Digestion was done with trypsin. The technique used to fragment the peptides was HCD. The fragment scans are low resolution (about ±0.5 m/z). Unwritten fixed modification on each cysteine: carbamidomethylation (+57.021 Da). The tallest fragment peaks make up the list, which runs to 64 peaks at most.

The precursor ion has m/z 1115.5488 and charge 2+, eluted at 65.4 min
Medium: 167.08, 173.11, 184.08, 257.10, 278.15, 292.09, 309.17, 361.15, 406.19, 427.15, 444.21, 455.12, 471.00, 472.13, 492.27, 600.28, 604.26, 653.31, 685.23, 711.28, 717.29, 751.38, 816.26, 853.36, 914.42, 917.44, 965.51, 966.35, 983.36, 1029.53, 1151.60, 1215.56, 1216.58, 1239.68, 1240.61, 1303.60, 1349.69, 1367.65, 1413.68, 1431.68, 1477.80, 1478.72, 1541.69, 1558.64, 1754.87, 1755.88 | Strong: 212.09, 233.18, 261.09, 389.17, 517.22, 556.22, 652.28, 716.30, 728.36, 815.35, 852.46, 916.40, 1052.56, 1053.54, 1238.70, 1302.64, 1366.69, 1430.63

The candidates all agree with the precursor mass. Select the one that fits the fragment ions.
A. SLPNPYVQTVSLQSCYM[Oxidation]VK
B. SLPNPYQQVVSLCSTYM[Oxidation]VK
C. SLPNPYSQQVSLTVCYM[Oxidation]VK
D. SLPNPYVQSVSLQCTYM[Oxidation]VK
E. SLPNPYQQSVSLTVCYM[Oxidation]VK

Candidate E.

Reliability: almost certain, 99%
Fragment ions: 556.22 is y4, 716.30 is y5 +C, 815.35 is y6 +V, 916.40 is y7 +T, 1029.53 is y8 +L, 1215.56 is y10 +VS, 1302.64 is y11 +S, 652.28 is y11(2+), 1430.63 is y12 +Q, 1558.64 is y13 +Q, 1413.68 is y12-NH3, 1541.69 is y13-NH3, 184.08 is b2-NH3, 492.27 is b5-NH3, 173.11 is a2, 717.29 is y5 13C, 816.26 is y6 13C, 917.44 is y7 13C, 1216.58 is y10 13C, 1303.60 is y11 13C, 1431.68 is y12 13C